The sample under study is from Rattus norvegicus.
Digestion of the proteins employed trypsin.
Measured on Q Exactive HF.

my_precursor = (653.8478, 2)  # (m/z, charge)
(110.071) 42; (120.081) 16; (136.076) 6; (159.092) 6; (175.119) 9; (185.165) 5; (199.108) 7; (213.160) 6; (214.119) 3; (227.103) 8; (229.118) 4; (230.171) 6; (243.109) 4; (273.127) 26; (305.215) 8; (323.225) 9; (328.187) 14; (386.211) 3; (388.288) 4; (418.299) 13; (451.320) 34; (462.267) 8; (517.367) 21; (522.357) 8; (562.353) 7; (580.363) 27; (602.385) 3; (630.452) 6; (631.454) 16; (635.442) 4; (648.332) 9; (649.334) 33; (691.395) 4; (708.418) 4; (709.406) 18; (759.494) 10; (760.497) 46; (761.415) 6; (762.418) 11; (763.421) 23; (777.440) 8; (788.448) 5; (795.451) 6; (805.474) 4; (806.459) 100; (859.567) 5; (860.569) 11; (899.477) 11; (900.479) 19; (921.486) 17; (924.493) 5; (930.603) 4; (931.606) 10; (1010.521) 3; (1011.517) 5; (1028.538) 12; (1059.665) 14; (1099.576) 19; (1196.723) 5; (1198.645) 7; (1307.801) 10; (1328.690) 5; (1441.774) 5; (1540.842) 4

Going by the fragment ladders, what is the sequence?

A neutral mass of 1305.681 Da follows from the precursor at m/z 653.8478 with charge 2+.

In the y series, reading runs from the C-terminus and begins at water plus a proton (19.018):
y1 451.320: +432.302 = K(+304.21)
y2 580.363: +129.043 = E
y3 709.406: +129.043 = E
y4 806.459: +97.053 = P
y5 921.486: +115.027 = D
What remains between the final y ion and the whole peptide (MH+)? 385.20 = a gap that this step does not resolve

The b ladder begins at 1.007 (a proton) and is read from the N-terminus:
b(n) 273.127: +272.120 = a gap that this step does not resolve
b(n) 386.211: +113.084 = L/I

Partial sequence: <gap 272.120>LDPEEK(+304.21). Read L as L or I.

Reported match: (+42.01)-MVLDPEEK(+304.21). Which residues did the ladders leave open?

(+42.01)-MV weighs 272.119, for the gap of 272.120.
The peptide's calculated mass is 1305.681 Da.

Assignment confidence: 99%
Fragment assignments: 273.127: b2, 305.215: whole tag, 328.187: VLD internal, 386.211: b3, 451.320: y1, 562.353: y2-H2O, 580.363: y2, 691.395: y3-H2O, 709.406: y3, 788.448: y4-H2O, 806.459: y4, 921.486: y5
Likely co-fragmented peptide: (+304.21)-LVLEVAQHLGESTVR [z=3] - 175.119: y1, 462.267: y4, 517.367: b2, 630.452: b3, 648.332: y6, 759.494: b4, 761.415: y7, 1307.801: b9